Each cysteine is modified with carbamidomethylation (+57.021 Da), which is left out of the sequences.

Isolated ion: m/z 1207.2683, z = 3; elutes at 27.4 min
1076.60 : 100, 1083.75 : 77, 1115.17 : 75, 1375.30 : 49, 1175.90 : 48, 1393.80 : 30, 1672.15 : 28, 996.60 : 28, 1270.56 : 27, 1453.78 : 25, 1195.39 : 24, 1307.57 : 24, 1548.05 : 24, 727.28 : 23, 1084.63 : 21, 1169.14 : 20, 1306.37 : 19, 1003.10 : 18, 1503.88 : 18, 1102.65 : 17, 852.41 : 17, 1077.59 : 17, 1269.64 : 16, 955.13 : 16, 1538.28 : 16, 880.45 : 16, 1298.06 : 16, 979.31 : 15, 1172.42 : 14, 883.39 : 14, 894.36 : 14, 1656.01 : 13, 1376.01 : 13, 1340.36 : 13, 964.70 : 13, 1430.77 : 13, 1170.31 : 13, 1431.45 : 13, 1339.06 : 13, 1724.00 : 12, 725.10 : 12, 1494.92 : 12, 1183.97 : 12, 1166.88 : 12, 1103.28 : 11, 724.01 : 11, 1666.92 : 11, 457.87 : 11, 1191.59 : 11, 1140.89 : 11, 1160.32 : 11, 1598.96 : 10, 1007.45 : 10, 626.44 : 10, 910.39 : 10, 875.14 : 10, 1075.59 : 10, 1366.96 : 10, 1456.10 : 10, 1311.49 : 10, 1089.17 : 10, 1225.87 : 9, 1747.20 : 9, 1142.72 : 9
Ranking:
1. YLSYSGAQHYVAISGN(deam)AATGNTTSKPVTNSQGAFR	30%
2. YLSYSGAQHYVAISGNAATGNTTSKPVTNSQGAFR via the M+1 peak	25%
3. YLSYSGAQHYVAISGNAATGN(deam)TTSKPVTNSQGAFR	15%
Observed mass: 3618.783 Da
Peaks accounted for (best match):
* 880.45 = y8
* 1076.60 = y10
* 1083.75 = y22(2+)
* 1140.89 = y23(2+)
* 1175.90 = y24(2+)
* 1225.87 = y25(2+)
* 1307.57 = y26(2+)
* 1375.30 = y27(2+)
* 1503.88 = y30(2+)
* 1007.45 = b9
* 1269.64 = b11
* 1453.78 = b13
* 852.41 = b8-H2O
* 883.39 = y17(2+) or b17-H2O(2+)
* 1003.10 = y30(3+) or y20-H2O(2+)
* 1077.59 = y10 M+1

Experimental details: Sampled organism(s): Lactiplantibacillus plantarum WCFS1. The sample: strain: WCFS1; material: culture supernatant proteins; medium: chemically defined medium; extract: TCA precipitation, SDS-PAGE gel slices; genotype: lgt deletion mutant; fraction: gel slice 1. Enzymatic digestion was performed using trypsin. Precursors were fragmented using CID; instrument: LTQ Orbitrap. Fragments were measured at unit resolution, so match them within 0.5 m/z.